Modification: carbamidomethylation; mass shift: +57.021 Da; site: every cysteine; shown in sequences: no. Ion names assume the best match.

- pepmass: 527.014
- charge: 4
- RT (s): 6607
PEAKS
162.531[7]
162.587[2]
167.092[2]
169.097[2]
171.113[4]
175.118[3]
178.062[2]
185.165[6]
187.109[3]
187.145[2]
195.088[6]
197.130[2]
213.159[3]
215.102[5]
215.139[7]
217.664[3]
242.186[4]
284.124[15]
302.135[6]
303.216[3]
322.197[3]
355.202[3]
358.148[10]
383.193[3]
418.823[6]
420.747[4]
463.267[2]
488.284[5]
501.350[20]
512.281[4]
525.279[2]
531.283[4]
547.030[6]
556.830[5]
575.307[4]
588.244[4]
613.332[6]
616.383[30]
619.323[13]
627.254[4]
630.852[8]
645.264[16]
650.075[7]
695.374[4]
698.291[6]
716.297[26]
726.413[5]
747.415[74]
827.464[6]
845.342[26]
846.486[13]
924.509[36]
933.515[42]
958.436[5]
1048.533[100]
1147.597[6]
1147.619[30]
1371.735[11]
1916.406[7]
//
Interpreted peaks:
  303.216 y2 +RK
  501.350 y4 +VV
  616.383 y5 +D
  747.415 y6 +M
  846.486 y7 +V
  933.515 y8 +S
  1048.533 y9 +D
  1147.619 y10 +V
  630.852 y11++ +L
  695.374 y12++ +E
  195.088 b2 +GH
  358.148 b3 +Y
  588.244 b5 +TE
  645.264 b6 +G
  716.297 b7 +A
  845.342 b8 +E
  958.436 b9 +L
  1371.735 y12-H2O
  627.254 b6-H2O
  698.291 b7-H2O
  167.092 a2
  169.097 int(SV-H2O)
  185.165 int(LV-CO)
  187.109 int(SV)
  213.159 int(LV)
  215.102 int(VD)
  284.124 int(VDS-H2O)
  302.135 int(VDS)
ID: GHYTEGAELVDSVMDVVRK
Confidence in the match: 0.99
Modified residues: none; Formula: C90H145N25O31S; Precursor neutral mass: 2104.027 Da; Residues the ladder does not order: G1-H2, T4-E5, R18-K19

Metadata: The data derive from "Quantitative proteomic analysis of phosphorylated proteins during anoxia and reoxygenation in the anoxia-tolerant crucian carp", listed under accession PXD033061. Sample: Carassius carassius. Digestion: trypsin. The instrument was Q Exactive.